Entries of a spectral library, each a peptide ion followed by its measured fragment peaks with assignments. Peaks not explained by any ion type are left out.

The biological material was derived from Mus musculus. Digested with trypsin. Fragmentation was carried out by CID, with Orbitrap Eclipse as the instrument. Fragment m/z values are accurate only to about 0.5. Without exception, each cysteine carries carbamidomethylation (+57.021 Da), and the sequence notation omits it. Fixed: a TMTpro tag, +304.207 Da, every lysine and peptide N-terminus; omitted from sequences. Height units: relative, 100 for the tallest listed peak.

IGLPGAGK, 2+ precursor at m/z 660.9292
(390.37 8) [a1] (418.41 23) [b1] (451.53 8) [y1] (452.47 2) [y1+i] (475.40 9) [b2]
(508.48 8) [y2] (560.45 9) [a3] (579.49 5) [y3] (588.57 70) [b3] (652.09 14) [precursor-H2O²⁺]
(733.51 100) [y5] (734.42 12) [y5+i] (742.44 3) [b5] (813.64 7) [b6] (870.54 5) [b7]
(903.64 40) [y7]
Estimated probability: 99%